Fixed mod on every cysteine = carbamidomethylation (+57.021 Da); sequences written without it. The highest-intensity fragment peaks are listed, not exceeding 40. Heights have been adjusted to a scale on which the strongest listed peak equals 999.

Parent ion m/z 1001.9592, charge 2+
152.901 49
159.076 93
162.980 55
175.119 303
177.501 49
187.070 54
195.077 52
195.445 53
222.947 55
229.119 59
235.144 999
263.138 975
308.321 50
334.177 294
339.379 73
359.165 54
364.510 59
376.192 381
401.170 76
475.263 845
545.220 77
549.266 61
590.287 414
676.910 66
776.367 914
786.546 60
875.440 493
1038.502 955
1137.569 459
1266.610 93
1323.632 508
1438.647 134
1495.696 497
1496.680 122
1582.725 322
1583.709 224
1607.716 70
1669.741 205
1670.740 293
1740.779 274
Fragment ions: 175.119 y1; 376.192 y3; 475.263 y4; 590.287 y5; 776.367 y6; 875.440 y7; 1038.502 y8; 1137.569 y9; 1266.610 y10; 1323.632 y11; 1438.647 y12; 1495.696 y13; 1582.725 y14; 1669.741 y15; 1740.779 y16; 263.138 b2; 334.177 b3; 359.165 y3-NH3; 235.144 a2; 159.076 internal-AS; 187.070 internal-GE; 229.119 internal-EV; 1670.740 y15 iso1
Best candidate: VYASSGDGEVYVWDVNSR [secure, 99%]
Calculated mass: 2001.9068 Da; Mass error: -1.5 ppm; From protein: U3 small nucleolar RNA-associated protein 18 homolog (UTP18, Q9Y5J1); Location: 397-414; Observed mass: 2001.904 Da; Order not shown by the fragments: V1-Y2, N16-S17

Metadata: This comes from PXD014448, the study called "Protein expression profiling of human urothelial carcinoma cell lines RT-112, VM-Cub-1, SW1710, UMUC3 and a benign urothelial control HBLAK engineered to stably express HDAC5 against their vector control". Sample: Homo sapiens. The study examines how stable lentiviral overexpression of HDAC5 changes the proteome of four urothelial carcinoma cell lines (RT112, VM-Cub-1, SW1710, UM-UC-3), each compared with its vector-only control. A benign immortalized urothelial cell line (HBLAK) with vector only was included as a non-cancerous reference. The sample: strain: UM-UC-3; material: cultured cells; genotype: HDAC5 overexpression (lentiviral); health: urothelial carcinoma; medium: DMEM GlutaMAX with 10% fetal calf serum. Digestion: trypsin. Measured on Q Exactive (HCD).